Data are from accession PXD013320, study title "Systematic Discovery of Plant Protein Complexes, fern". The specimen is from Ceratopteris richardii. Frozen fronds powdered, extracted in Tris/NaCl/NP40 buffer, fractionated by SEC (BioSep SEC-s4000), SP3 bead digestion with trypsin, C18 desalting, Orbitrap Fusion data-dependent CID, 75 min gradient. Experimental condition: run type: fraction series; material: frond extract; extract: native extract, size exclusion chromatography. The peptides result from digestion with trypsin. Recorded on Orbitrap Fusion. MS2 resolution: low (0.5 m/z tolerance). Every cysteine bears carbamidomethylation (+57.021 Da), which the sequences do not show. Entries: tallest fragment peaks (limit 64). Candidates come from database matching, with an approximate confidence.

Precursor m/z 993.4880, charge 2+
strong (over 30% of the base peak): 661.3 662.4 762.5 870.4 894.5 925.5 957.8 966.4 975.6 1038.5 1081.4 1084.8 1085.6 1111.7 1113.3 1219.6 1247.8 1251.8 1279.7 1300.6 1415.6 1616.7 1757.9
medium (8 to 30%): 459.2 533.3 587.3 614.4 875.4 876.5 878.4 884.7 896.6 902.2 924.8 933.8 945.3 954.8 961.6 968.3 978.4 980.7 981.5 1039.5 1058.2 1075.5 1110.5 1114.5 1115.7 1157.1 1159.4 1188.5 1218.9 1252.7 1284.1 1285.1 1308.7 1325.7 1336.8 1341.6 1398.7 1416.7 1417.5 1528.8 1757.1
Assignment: AISVSIDDFYLTGAEQEK [high, 99%]
PTMs: none
Elemental formula: C88H136N20O32
Backbone bonds with an ion: 9 of 17
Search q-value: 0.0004
Peak labels:
y4 533.3
y6 661.3
y7 762.5
y8 875.4
y9 1038.5
y11 1300.6
y12 1415.6
y13 1528.8
y17++ 957.8
b10 1111.7
b12 1325.7
y5-NH3 587.3
y12-NH3 1398.7
y8 iso1 876.5
y9 iso1 1039.5
y12 iso1 1416.7